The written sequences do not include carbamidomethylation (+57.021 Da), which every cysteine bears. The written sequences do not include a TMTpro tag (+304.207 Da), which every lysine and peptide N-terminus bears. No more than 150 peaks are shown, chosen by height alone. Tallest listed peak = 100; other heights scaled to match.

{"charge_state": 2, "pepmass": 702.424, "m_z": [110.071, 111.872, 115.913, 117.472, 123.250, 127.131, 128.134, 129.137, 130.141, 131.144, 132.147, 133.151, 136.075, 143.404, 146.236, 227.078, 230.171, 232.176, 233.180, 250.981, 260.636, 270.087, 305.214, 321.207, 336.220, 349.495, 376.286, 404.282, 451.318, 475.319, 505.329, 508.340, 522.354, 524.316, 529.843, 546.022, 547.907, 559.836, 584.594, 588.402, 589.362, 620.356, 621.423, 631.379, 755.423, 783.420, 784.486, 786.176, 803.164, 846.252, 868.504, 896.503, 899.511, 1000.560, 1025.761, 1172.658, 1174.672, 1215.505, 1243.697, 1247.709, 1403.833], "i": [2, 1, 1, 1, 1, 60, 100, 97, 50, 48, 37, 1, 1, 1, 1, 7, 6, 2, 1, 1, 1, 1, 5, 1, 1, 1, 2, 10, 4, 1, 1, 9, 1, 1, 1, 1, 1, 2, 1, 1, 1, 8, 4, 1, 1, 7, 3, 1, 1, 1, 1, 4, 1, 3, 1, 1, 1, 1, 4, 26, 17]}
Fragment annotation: y1 = 451.318, y2 = 508.340, y3 = 621.423, y4 = 784.486, y5 = 899.511, y6 = 1000.560, b1 = 404.282, b2 = 505.329, b3 = 620.356, b4 = 783.420, b5 = 896.503, a1 = 376.286, a4 = 755.423, a5 = 868.504, precursor = 1403.833, imm(Y) = 136.075, intact tag = 305.214, reporter = 127.131, reporter = 128.134, reporter = 129.137, reporter = 130.141, reporter = 131.144, reporter = 132.147, reporter = 133.151
Proposed sequence: VTDYIGK - 0.99
PTMs: only the fixed ones; Matched intensity: 87%; Bond coverage: 6 of 6; Precursor neutral mass: 1402.833 Da; Stretches of unproven order: none

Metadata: The peptides result from digestion with trypsin. Data were collected on Orbitrap Exploris 480. The peak lists were processed by MaxQuant, which moves fragments of known charge to their 1+ m/z.